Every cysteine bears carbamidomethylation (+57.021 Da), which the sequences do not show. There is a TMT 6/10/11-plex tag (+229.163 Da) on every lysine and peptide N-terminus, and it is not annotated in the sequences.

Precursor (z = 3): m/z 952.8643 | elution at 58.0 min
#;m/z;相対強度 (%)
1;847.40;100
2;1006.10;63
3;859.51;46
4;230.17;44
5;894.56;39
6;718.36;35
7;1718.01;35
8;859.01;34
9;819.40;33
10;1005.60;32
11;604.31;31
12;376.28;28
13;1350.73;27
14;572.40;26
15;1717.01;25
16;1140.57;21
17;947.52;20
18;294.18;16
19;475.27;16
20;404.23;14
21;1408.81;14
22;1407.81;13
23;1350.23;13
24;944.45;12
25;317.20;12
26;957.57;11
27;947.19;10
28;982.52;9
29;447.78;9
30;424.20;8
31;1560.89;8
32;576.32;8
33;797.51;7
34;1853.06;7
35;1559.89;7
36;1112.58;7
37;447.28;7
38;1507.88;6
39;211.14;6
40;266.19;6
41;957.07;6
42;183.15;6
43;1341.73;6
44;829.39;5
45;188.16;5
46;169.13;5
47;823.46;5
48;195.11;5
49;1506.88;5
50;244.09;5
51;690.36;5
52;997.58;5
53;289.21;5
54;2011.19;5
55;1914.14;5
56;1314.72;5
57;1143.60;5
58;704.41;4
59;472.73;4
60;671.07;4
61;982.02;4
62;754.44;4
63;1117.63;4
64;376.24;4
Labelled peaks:
183.15: int PL-CO
195.11: int PP
211.14: int PL
230.17: cleaved tag
244.09: int EN
289.21: a1
294.18: int PPV
317.20: b1
376.24: a2
376.28: y1
404.23: b2
447.28: a3
447.78: y6^2+
475.27: b3
572.40: y3
576.32: a4
604.31: b4
690.36: a5
704.41: y10^2+
718.36: b5
797.51: y5
819.40: a6
829.39: b6-H2O
847.40: b6
859.01: y13^2+
859.51: y13^2+ iso1
894.56: y6
944.45: b7
947.19: p-NH3^3+
947.52: p-NH3^3+ iso1
957.07: y15^2+
957.57: y15^2+ iso1
982.02: b16^2+
982.52: b16^2+ iso1
1005.60: y16^2+
1006.10: y16^2+ iso1
1112.58: a9
1140.57: b9
1407.81: y10
1408.81: y10 iso1
1506.88: y11
1507.88: y11 iso1
1717.01: y13
1718.01: y13 iso1
Leading candidate: SSAENEPPVPLVGNWRPPQPVK (99%)
Calculated monoisotopic mass: 2855.5700 Da; Error: +0.4 ppm; Share of listed intensity explained: 86%; Bond coverage: 14 of 21; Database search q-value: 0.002; Protein match: Carbonic anhydrase 3 (Ca3, P16015); Residues: 230-251; Protein's organism: Mus musculus; Order not fixed by the main ion series: P8-V9, P10-L11, G13-R16, P18-Q19, P20-V21

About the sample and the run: Biological source: Mus musculus. Enzyme used for proteolysis: trypsin. Note that the data were acquired on Orbitrap Exploris 240 with HCD fragmentation.